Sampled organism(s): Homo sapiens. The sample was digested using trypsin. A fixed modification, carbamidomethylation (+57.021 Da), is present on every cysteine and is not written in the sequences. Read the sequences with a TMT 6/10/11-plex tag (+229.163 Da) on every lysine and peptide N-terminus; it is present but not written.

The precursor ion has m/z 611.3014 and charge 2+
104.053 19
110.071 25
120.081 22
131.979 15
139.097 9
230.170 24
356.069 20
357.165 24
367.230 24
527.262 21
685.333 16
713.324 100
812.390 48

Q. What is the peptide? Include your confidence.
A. HCGEVMIF (95%)

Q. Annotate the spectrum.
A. 713.324 (b4), 812.390 (b5), 110.071 (H immonium), 357.165 (b4 2+), 230.170 (intact tag), 367.230 (b1), 120.081 (F immonium), 527.262 (b2), 104.053 (M immonium), 685.333 (a4)

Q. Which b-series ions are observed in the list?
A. b1, b2, b4 and b5.

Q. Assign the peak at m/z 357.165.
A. The ion b4 2+ gives the peak at m/z 357.165; it corresponds to the first 4 residues (HCGE), charge 2+.